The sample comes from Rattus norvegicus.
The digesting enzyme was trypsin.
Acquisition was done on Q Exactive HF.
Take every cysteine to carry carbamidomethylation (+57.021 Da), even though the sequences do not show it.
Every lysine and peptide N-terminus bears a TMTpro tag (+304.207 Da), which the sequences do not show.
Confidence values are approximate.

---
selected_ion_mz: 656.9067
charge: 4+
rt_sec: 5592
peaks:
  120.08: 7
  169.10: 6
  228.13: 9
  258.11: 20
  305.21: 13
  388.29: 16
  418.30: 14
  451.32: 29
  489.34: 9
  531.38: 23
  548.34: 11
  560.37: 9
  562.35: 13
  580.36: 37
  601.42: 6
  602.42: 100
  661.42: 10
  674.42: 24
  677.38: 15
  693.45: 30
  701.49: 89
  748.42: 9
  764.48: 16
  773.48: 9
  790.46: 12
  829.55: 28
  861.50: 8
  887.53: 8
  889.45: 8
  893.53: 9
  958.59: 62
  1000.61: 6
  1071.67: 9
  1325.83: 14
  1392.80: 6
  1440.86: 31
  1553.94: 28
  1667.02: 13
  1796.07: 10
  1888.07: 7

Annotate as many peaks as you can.
451.32: y1
580.36: y2
693.45: y3
764.48: y4
893.53: y5
1325.83: y6
1440.86: y7
1553.94: y8
1667.02: y9
1796.07: y10
418.30: b1
531.38: b2
602.42: b3
701.49: b4
829.55: b5
958.59: b6
1071.67: b7
562.35: y2-H2O
228.13: internal-VQ
258.11: internal-QE
548.34: internal-DK
661.42: internal-LDK
677.38: internal-DKE
748.42: internal-DKEA
790.46: internal-LDKE
305.21: tag ion

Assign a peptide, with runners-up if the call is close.
LLAVQELLDKEALEK
ID confidence: confident

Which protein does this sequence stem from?
Endonuclease/exonuclease/phosphatase family domain-containing protein 1 (Eepd1, Q5XI74), residues 296 to 310.